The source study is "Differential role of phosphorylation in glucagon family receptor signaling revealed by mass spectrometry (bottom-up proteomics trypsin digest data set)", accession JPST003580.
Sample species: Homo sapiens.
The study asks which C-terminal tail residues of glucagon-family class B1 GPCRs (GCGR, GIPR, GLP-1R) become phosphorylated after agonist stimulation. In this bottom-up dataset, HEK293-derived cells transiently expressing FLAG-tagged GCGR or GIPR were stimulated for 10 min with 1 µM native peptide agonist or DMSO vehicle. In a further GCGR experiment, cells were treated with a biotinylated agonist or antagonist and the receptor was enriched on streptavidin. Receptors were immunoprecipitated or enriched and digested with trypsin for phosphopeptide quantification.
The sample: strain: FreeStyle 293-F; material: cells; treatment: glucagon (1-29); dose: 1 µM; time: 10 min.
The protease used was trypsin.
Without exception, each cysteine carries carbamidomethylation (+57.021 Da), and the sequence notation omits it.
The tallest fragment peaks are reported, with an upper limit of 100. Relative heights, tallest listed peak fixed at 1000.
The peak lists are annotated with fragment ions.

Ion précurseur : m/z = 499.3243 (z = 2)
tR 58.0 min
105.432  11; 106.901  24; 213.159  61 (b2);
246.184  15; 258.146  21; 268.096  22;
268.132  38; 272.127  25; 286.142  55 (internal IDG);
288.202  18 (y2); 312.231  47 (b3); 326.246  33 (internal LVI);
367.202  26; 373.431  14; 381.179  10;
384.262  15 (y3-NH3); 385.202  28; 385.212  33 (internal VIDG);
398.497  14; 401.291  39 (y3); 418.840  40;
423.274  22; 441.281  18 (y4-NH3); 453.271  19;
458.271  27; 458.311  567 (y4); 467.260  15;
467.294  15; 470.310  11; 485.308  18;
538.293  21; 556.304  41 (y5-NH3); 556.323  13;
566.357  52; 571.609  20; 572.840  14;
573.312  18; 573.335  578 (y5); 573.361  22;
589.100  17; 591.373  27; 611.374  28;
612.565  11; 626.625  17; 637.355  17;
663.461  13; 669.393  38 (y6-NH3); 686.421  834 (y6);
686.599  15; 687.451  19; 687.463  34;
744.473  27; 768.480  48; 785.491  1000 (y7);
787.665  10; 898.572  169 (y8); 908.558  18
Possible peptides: {"VLVIDGLLR": 0.99}
Modifications: none
Calculated mass: 996.6332 Da
Error: +0.9 ppm
Matched intensity: 80%
Backbone bonds with an ion: 7 of 8
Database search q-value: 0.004
Protein match: Glucagon receptor (GCGR, P47871)
Residues: 191-199
Protein's organism: Homo sapiens
Precursor neutral mass: 996.634 Da
Specificity: one end was not made by the enzyme
Residues the ladder does not order: L8-R9